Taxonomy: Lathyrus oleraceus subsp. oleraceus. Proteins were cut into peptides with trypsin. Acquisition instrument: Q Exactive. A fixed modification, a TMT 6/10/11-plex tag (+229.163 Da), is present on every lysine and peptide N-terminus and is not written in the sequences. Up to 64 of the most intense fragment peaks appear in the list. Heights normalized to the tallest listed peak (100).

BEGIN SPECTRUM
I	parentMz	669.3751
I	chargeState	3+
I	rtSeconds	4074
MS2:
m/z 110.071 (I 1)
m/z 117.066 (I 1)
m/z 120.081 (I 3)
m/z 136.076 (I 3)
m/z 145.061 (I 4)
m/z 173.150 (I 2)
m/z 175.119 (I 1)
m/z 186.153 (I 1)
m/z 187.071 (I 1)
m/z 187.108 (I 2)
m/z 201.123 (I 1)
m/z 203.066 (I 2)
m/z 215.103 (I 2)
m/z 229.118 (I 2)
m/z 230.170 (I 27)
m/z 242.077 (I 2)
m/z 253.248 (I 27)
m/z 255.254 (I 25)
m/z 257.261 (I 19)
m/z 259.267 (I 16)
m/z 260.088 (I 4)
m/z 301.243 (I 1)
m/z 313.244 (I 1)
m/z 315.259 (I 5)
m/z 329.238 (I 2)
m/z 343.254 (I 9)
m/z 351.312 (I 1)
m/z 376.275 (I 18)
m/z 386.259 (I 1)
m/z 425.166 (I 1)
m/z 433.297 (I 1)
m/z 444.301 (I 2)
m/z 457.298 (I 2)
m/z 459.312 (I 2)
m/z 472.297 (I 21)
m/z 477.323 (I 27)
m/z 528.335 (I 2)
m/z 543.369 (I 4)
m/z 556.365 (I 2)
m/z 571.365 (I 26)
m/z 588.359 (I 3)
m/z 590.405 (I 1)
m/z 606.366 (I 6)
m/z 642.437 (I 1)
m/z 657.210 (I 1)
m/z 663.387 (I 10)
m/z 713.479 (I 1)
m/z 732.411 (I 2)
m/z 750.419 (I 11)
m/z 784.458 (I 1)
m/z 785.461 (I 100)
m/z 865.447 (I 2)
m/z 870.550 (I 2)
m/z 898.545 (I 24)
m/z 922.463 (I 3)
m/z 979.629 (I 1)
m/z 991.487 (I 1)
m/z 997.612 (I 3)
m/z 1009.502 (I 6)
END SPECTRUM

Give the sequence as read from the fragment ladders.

Precursor (3+) at m/z 669.3751: neutral mass 2005.103 Da.

y ions: C-terminus first, starting mass water plus a proton (19.018):
y1 376.275: +357.257 = K(+229.16)
y2 477.323: +101.048 = T
y3 606.366: +129.043 = E
y4 663.387: +57.021 = G
y5 750.419: +87.032 = S
y6 865.447: +115.028 = D
y7 922.463: +57.016 = G
y8 1009.502: +87.039 = S
Subtracting the last y ion from MH+: 996.61 = a stretch that the mass alone does not identify

b-ion series, N-terminus onward, starting at 1.007 (a proton):
b1 343.254: +342.247 = L/I with the terminal +229.16
b2 472.297: +129.043 = E
b3 571.365: +99.068 = V
b5 785.461: +214.096 = a gap that fits D + V (order open)
b6 898.545: +113.084 = L/I
b7 997.612: +99.067 = V

The steps fix LEV<gap 214.096>LVSGDSGETK, where a mass stands for residues that they leave open. Read L as L or I.

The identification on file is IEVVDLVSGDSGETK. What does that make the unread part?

214.096 Da is VD, whose residues add up to 214.095.
Its calculated mass is 2005.098 Da, and the precursor gives 2005.103.

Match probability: 99%
Fragment ions: 376.28 is y1, 477.32 is y2, 606.37 is y3, 663.39 is y4, 750.42 is y5, 865.45 is y6, 922.46 is y7, 1009.50 is y8, 343.25 is b1, 472.30 is b2, 571.37 is b3, 785.46 is b5, 898.55 is b6, 997.61 is b7, 459.31 is y2-H2O, 588.36 is y3-H2O, 732.41 is y5-H2O, 991.49 is y8-H2O, 315.26 is a1, 444.30 is a2, 543.37 is a3, 870.55 is a6, 117.07 is internal SG-CO, 145.06 is internal SG, 187.07 is internal GE, 187.11 is internal VS, 201.12 is internal EV-CO, 203.07 is internal DS, 215.10 is internal VD, 229.12 is internal EV, 242.08 is internal SGD-H2O, 260.09 is internal SGD, 230.17 is whole tag